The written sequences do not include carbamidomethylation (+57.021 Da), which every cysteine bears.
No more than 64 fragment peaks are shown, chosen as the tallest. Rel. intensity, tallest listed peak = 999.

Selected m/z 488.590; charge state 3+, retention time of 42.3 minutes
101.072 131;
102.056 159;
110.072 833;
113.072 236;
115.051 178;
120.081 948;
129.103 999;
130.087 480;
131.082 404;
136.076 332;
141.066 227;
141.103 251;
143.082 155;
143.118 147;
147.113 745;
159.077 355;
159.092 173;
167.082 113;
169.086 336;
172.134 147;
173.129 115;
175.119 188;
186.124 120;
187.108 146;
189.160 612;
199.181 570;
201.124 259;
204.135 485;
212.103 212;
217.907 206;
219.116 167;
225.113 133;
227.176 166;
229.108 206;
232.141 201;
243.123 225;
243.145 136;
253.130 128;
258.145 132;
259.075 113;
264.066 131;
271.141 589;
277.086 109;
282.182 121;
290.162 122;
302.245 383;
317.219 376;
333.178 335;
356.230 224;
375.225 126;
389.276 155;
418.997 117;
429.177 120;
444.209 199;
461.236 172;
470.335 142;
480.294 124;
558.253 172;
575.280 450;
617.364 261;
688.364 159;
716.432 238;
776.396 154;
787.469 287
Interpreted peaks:
ion	m/z
y1 +K	147.113
y3 +GE	333.178
y4 +Q	461.236
y5 +N	575.280
y6 +L	688.364
b2 +LK[+114.0429]	356.230
b6	776.396
y1-18	129.103
y1-17	130.087
y2-18	258.145
y4-17	444.209
y5-17	558.253
b3-18^2+	243.145
NQGE internal	429.177
imm. Q	101.072
imm. E	102.056
imm. F	120.081
Candidate: LK[+114.0429]FGTDLNQGEK (99%)
PTMs: a diglycine remnant of ubiquitin on K2; Molecular formula: C63H102N18O22; Matched intensity: 33%; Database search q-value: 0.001; Protein: Striatin-4 (STRN4, Q9NRL3); Protein's organism: Homo sapiens; Order taken from the database: L1-K2, F3-D6, G10-E11

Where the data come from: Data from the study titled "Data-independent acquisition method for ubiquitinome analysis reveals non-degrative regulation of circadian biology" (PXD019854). The origin of the sample is Homo sapiens. Proteolytic enzyme: trypsin. Instrument used: Q Exactive. Fragmentation used: HCD.